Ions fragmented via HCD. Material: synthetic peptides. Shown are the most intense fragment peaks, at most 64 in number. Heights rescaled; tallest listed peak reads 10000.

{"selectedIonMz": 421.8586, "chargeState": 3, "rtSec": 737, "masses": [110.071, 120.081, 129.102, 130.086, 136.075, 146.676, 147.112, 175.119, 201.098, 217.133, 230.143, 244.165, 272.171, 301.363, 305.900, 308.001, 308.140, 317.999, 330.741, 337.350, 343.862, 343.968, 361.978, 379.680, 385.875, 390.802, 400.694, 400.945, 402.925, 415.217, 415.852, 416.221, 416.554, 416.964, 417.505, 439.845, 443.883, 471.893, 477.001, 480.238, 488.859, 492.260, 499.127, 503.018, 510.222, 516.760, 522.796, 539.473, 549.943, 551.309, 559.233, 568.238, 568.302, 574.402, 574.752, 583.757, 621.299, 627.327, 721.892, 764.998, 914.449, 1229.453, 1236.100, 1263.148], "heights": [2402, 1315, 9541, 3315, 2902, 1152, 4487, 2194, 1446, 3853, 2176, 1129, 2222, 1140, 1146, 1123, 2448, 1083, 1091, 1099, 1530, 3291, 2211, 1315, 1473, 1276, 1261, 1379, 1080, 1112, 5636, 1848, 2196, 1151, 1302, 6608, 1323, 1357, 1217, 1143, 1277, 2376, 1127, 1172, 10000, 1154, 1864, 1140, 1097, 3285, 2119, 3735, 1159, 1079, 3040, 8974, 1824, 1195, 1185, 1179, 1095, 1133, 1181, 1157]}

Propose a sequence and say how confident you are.
PFTC(cam)HEC(cam)GKK, probability 99%

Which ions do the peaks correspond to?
{"immonium H": 110.071, "immonium F": 120.081, "y1-H2O": 129.102, "y1-NH3": 130.086, "y1": 147.112, "a2": 217.133, "y6++": 379.680, "p-H2O+++": 415.852, "y4": 492.260, "y8++": 510.222, "b9++": 559.233, "y9-H2O++": 574.752, "y9++": 583.757, "y5": 621.299}

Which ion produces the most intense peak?
The signal at m/z 510.222 is annotated y8++: the last 8 residues (TCHECGKK), charge 2+.